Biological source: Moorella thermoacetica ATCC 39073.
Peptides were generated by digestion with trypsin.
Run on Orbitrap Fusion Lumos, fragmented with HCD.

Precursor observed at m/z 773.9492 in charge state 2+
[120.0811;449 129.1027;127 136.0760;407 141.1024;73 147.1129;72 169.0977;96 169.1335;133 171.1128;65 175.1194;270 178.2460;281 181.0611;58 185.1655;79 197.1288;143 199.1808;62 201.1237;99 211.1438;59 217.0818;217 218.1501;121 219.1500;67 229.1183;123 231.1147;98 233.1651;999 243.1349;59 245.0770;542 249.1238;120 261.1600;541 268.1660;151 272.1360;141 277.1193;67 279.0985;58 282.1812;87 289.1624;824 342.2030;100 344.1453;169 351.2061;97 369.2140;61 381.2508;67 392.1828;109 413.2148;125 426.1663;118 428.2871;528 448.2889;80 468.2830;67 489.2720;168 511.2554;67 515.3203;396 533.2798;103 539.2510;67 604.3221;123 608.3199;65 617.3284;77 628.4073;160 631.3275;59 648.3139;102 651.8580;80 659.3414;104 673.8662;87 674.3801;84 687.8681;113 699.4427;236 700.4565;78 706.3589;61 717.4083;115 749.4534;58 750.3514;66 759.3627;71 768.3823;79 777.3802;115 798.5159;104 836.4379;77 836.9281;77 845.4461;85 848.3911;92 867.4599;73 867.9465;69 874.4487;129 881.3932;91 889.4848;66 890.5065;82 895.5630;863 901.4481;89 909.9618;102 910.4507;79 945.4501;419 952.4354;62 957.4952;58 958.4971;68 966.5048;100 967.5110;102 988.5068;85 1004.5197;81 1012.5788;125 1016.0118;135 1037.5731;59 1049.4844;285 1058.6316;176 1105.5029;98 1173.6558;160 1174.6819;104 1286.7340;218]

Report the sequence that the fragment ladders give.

The precursor is at m/z 773.9492, its charge is 2+, and its neutral mass is 1545.884 Da.

y series, C-terminal residue first, counted from water plus a proton (19.018):
y1 147.1129: +128.0951 = K
y2 218.1501: +71.0372 = A
y4 428.2871: +210.1370 = a gap, perhaps L/I + P
y5 515.3203: +87.0332 = S
y6 628.4073: +113.0870 = L/I
y7 699.4427: +71.0354 = A
y8 798.5159: +99.0732 = V
y9 895.5630: +97.0471 = P
y10 1058.6316: +163.0686 = Y
y11 1173.6558: +115.0242 = D
y12 1286.7340: +113.0782 = L/I
Interval from the last y ion to the full peptide (MH+): 260.16 = a gap, perhaps F + L/I

Series: b; read from: N-terminus; start: a proton (1.007):
b2 261.1600: +260.1527 = a gap, perhaps F + L/I
b4 489.2720: +228.1120 = a gap, perhaps D + L/I, or E + V, or M + P

Putting the steps together: [gap 260.1527]LDYPVALS[gap 210.1370]AK. This is not a full sequence. Mass does not tell L from I, so L stands for either.

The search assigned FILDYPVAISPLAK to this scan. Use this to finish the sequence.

260.1527 = FI (calculated 260.152)
210.1370 = PL (calculated 210.137)
Its calculated mass is 1545.881 Da, and the precursor gives 1545.884.

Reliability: 99%
Peaks accounted for: y(1)+ +K (147.1129), y(2)+ +A (218.1501), y(4)+ +PL (428.2871), y(5)+ +S (515.3203), y(6)+ +I (628.4073), y(7)+ +A (699.4427), y(8)+ +V (798.5159), y(9)+ +P (895.5630), y(9)++ (448.2889), y(10)+ +Y (1058.6316), y(11)+ +D (1173.6558), y(12)+ +L (1286.7340), b(2)+ +FI (261.1600), b(4)+ +LD (489.2720), y(1)-H2O+ (129.1027), y(2)-NH3+ (201.1237), a(2)+ (233.1651), internal-PVA (268.1660), internal-PLA (282.1812), internal-ILD (342.2030), internal-AISP (369.2140), internal-PVAI (381.2508), internal-LDY (392.1828), internal-PVAIS (468.2830), immonium F (120.0811), immonium Y (136.0760)